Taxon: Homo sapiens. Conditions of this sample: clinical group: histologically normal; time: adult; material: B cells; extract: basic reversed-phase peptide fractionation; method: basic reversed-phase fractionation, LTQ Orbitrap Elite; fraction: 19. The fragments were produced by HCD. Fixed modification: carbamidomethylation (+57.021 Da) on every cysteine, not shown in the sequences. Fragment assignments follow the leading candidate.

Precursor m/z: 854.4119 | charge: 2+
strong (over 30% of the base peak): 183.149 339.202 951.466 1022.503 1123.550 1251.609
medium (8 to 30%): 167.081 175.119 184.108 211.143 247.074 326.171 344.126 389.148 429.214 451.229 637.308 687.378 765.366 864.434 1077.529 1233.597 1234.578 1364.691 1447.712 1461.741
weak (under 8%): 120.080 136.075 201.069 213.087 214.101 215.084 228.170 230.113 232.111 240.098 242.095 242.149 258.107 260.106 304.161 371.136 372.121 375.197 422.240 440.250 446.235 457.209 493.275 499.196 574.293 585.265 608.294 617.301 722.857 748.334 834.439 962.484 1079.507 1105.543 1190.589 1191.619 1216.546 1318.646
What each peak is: 175.119 y1 +R; 304.161 y2 +E; 451.229 y3 +F; 637.308 y4 +W; 765.366 y5 +Q; 864.434 y6 +V; 951.466 y7 +S; 1022.503 y8 +A; 1123.550 y9 +T; 1251.609 y10 +Q; 1364.691 y11 +L; 1461.741 y12 +P; 247.074 b2 +MD; 344.126 b3 +P; 457.209 b4 +L; 585.265 b5 +Q; 748.334 y5-NH3; 1105.543 y9-H2O; 1233.597 y10-H2O; 1234.578 y10-NH3; 617.301 y10-H2O++; 722.857 y12-NH3++; 429.214 a4; 183.149 internal PL-CO; 211.143 internal PL; 213.087 internal DP; 230.113 internal QT; 242.149 internal LQ; 326.171 internal DPL; 339.202 internal PLQ; 440.250 internal PLQT; 120.080 Imm-F
Interpretation: MDPLQTASVQWFER (0.99)
PTMs: none | Elemental formula: C76H114N20O23S | Share of listed intensity explained: 74% | Protein's organism: Homo sapiens | Precursor neutral mass: 1706.809 Da | Order not fixed by the main ion series: M1-D2